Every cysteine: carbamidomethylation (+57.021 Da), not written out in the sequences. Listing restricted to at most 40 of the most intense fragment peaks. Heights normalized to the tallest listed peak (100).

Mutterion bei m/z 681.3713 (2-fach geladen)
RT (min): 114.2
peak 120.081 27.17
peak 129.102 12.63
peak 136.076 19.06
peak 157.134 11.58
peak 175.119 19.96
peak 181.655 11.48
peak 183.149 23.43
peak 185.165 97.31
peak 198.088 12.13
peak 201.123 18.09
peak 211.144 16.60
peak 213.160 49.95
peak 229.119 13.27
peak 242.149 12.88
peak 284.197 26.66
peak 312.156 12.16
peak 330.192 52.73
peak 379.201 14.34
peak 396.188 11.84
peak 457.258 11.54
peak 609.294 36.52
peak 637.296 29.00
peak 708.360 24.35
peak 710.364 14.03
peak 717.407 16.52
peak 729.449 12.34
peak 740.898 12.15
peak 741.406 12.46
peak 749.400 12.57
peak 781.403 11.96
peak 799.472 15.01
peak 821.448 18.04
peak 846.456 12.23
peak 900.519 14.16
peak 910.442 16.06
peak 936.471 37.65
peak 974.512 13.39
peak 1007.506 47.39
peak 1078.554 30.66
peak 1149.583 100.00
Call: LVAAADLVTEMTK (confidence 99%)
Theoretical neutral mass: 1360.7272 Da
Share of listed intensity explained: 56%
Bonds covered: 8 of 12
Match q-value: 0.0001
Source protein: Probable cob(I)alamin adenosyltransferase CobO (Corrinoid adenosyltransferase) (Corrinoid adotransferase activity) (cobO, I6Y1V6)
Neutral mass: 1360.728 Da
Fragment annotation: y1-H2O at 129.102; a2 at 185.165; VT internal at 201.123; b2 at 213.160; DL internal at 229.119; VAA internal at 242.149; b3 at 284.197; y3 at 379.201; y5 at 609.294; y6 at 708.360; y7 at 821.448; y8 at 936.471; y9 at 1007.506; y10 at 1078.554; y11 at 1149.583

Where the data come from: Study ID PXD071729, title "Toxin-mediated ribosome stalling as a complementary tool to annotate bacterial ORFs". Species of origin: Mycobacterium tuberculosis H37Rv. The digest was prepared with trypsin. Instrument: Orbitrap Eclipse.